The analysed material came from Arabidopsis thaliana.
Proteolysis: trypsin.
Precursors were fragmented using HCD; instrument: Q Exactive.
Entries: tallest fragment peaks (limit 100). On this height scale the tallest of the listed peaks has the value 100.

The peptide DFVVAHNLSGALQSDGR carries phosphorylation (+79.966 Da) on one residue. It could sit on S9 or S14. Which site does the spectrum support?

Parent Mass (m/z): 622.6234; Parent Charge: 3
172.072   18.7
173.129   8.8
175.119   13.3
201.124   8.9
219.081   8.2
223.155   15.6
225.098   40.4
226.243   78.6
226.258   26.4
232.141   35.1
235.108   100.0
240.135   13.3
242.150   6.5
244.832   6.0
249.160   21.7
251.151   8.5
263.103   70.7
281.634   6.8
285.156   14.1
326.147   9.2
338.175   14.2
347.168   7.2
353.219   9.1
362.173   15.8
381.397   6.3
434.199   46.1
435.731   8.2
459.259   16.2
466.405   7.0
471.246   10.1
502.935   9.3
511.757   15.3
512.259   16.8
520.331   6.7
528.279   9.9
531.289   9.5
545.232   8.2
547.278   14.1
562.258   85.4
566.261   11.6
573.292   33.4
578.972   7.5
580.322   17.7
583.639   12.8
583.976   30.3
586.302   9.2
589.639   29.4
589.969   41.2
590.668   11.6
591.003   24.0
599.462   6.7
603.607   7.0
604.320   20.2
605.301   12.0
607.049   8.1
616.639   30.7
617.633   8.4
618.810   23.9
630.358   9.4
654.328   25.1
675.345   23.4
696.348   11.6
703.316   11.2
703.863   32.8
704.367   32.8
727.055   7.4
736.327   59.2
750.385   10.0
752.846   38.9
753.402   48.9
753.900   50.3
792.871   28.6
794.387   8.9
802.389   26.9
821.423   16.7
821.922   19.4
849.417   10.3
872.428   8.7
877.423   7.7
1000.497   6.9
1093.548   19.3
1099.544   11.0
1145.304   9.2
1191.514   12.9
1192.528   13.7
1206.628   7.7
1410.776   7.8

Agreement with y4 at 434.199, y5 at 562.258 and y6 at 675.345 is found for S9 but not for S14. It sits on S9: DFVVAHNLS(ph)GALQSDGR.

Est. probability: 99%
Annotated peaks:
235.11,a2
562.26,y5
263.10,b2
753.90,y15-H3PO4 2+ isotope
753.40,y15-H3PO4 2+
434.20,y4
589.97,prec-H3PO4 3+
752.85,y14 2+
232.14,y2
703.86,y14-H3PO4 2+
704.37,y14-H3PO4 2+ isotope
802.39,y15 2+
654.33,y13-H3PO4 2+
618.81,y12-H3PO4 2+
675.35,y6
1093.55,b11-H3PO4
512.26,b10-H3PO4 2+ isotope
362.17,b3
511.76,b10-H3PO4 2+
338.18,y6 2+
547.28,b11-H3PO4 2+
175.12,y1
1191.51,b11
703.32,y13 2+
1099.54,y11-H3PO4
872.43,y9-H3PO4
545.23,y5-NH3
1206.63,b12-H3PO4
347.17,y3
281.63,y5 2+
242.15,internal LQ